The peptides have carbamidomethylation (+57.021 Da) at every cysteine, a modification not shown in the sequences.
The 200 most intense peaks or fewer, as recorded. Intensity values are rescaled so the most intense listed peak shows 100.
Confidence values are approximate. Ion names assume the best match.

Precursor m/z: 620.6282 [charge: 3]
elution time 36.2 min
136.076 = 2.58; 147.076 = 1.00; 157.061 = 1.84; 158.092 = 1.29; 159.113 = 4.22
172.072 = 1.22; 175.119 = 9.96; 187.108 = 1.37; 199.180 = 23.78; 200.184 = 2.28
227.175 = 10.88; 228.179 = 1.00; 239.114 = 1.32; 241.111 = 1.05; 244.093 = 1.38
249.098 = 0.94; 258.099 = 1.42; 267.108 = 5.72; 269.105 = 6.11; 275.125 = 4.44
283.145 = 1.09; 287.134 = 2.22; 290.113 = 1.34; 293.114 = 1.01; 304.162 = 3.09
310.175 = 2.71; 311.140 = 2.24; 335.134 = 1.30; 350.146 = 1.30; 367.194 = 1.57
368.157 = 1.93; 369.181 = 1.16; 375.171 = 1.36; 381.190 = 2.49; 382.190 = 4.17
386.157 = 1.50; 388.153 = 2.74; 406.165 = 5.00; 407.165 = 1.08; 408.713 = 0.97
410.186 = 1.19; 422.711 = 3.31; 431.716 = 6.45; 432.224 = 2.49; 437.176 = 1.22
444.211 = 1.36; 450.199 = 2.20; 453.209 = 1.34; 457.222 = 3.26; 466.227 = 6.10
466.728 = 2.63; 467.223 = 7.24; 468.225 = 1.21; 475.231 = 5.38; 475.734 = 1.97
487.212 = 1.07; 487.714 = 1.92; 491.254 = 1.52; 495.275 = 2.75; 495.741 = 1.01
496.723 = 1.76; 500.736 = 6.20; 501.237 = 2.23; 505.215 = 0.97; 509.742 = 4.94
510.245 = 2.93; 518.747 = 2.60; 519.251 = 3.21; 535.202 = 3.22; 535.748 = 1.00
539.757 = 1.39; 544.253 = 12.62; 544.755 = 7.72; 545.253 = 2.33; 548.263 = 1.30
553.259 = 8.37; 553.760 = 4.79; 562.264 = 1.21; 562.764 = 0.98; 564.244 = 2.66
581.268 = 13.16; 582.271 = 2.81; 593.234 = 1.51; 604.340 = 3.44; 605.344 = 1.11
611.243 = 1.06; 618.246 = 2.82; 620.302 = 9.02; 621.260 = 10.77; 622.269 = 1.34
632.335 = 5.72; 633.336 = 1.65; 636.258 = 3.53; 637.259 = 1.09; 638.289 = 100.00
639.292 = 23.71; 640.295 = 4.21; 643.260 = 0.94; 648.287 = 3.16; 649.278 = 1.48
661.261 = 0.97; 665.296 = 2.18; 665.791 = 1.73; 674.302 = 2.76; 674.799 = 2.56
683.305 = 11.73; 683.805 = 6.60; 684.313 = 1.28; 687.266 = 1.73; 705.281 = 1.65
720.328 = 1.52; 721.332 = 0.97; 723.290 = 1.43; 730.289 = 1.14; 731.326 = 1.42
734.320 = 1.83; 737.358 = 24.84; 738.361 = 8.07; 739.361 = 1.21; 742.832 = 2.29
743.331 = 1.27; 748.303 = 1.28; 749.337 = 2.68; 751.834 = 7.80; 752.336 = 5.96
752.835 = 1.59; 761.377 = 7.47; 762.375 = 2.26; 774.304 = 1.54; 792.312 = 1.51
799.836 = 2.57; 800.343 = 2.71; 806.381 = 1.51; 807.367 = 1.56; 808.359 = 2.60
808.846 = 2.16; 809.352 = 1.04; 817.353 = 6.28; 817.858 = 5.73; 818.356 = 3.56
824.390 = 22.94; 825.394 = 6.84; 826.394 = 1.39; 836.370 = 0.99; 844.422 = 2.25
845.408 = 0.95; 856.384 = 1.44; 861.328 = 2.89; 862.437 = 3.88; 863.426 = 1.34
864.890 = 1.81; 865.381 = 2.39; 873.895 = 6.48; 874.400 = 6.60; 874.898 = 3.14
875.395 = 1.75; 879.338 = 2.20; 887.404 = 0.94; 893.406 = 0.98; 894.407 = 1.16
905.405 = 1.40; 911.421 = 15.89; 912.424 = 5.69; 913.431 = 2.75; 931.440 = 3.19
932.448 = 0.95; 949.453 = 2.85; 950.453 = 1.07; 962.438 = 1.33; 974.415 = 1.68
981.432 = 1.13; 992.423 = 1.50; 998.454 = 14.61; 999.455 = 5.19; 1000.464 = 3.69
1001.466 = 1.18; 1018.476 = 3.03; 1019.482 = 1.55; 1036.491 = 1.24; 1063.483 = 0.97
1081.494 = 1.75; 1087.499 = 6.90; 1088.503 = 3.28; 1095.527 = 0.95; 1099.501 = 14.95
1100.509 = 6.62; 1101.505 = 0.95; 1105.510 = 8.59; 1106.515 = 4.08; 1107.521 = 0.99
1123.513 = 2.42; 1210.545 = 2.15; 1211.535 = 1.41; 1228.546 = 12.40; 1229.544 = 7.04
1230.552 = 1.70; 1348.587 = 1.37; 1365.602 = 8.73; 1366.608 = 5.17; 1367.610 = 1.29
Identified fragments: 136.076 is immonium Y; 158.092 is y(1)-NH3; 159.113 is internal SV-CO; 172.072 is internal GN; 175.119 is y(1); 187.108 is internal SV; 199.180 is a(2); 200.184 is a(2) isotope; 227.175 is b(2); 228.179 is b(2) isotope; 239.114 is internal HE-CO; 241.111 is internal MH-CO; 249.098 is internal HE-H2O; 267.108 is internal HE; 269.105 is internal MH; 275.125 is internal HH; 287.134 is y(2)-NH3; 293.114 is internal YE; 304.162 is y(2); 335.134 is internal GNY; 350.146 is internal HET-H2O; 368.157 is internal HET; 369.181 is y(6)²⁺; 381.190 is b(6)²⁺; 382.190 is internal LMH; 406.165 is internal MHH; 407.165 is internal MHH isotope; 422.711 is b(7)-H2O²⁺; 431.716 is b(7)²⁺; 450.199 is y(3)-NH3; 466.227 is b(8)-H2O²⁺; 466.728 is b(8)-H2O²⁺ isotope; 467.223 is y(3); 468.225 is y(3) isotope; 475.231 is b(8)²⁺; 475.734 is b(8)²⁺ isotope; 495.275 is b(4); 505.215 is internal HHET; 509.742 is b(9)-H2O²⁺; 510.245 is b(9)-H2O²⁺ isotope; 518.747 is b(9)²⁺; 519.251 is internal LMHH; 553.259 is b(10)-H2O²⁺; 553.760 is b(10)-H2O²⁺ isotope; 562.264 is b(10)²⁺; 562.764 is b(10)²⁺ isotope; 564.244 is y(4)-NH3; 581.268 is y(4); 582.271 is y(4) isotope; 604.340 is a(5); 605.344 is a(5) isotope; 632.335 is b(5); 633.336 is b(5) isotope; 638.289 is y(5); 639.292 is y(5) isotope; 640.295 is y(5) 2nd isotope; 674.302 is y(12)-H2O²⁺; 674.799 is y(12)-H2O²⁺ isotope; 683.305 is y(12)²⁺; 683.805 is y(12)²⁺ isotope; 684.313 is y(12)²⁺ 2nd isotope; 720.328 is y(6)-NH3; 721.332 is y(6)-NH3 isotope; 737.358 is y(6); 738.361 is y(6) isotope; 739.361 is y(6) 2nd isotope; 742.832 is y(13)-H2O²⁺; 743.331 is y(13)-H2O²⁺ isotope; 751.834 is y(13)²⁺; 752.336 is y(13)²⁺ isotope; 752.835 is y(13)²⁺ 2nd isotope; 761.377 is b(6); 762.375 is b(6) isotope; 806.381 is y(7)-H2O; 807.367 is y(7)-NH3; 808.846 is y(14)-NH3²⁺; 809.352 is y(14)-NH3²⁺ isotope; 817.353 is y(14)²⁺; 817.858 is y(14)²⁺ isotope; 818.356 is y(14)²⁺ 2nd isotope; 824.390 is y(7); 825.394 is y(7) isotope; 826.394 is y(7) 2nd isotope; 864.890 is y(15)-H2O²⁺; 865.381 is y(15)-NH3²⁺; 873.895 is y(15)²⁺; 874.400 is y(15)²⁺ isotope; 874.898 is y(15)²⁺ 2nd isotope; 875.395 is y(15)²⁺ 3rd isotope; 893.406 is y(8)-H2O; 911.421 is y(8); 912.424 is y(8) isotope; 913.431 is y(8) 2nd isotope; 931.440 is b(8)-H2O; 932.448 is b(8)-H2O isotope; 949.453 is b(8); 950.453 is b(8) isotope; 981.432 is y(9)-NH3; 998.454 is y(9); 999.455 is y(9) isotope; 1000.464 is y(9) 2nd isotope; 1001.466 is y(9) 3rd isotope; 1018.476 is b(9)-H2O; 1019.482 is b(9)-H2O isotope; 1036.491 is b(9); 1081.494 is y(10)-H2O; 1095.527 is a(10); 1099.501 is y(10); 1100.509 is y(10) isotope; 1101.505 is y(10) 2nd isotope; 1105.510 is b(10)-H2O; 1106.515 is b(10)-H2O isotope; 1107.521 is b(10)-H2O 2nd isotope; 1123.513 is b(10); 1228.546 is y(11); 1229.544 is y(11) isotope; 1230.552 is y(11) 2nd isotope; 1348.587 is y(12)-NH3; 1365.602 is y(12); 1366.608 is y(12) isotope; 1367.610 is y(12) 2nd isotope
Best match: ILMHHETSSSVGNYER [99%]
PTMs: none | Precursor mass error: -0.2 ppm | Intensity explained: 78% | Measured neutral mass: 1858.863 Da | Order taken from the database: none

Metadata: In terms of species, the sample is from Segatella baroniae B14. Protein extraction, SDS-PAGE, in-gel tryptic digest, STAGE tips; nano-LC (C18, 110 min gradient) on Q Exactive HF-X, label-free quantification with MaxQuant. Conditions of this sample: strain: B14; material: cells; medium: M2-B. The protease used was trypsin. Note that fragmentation was by HCD.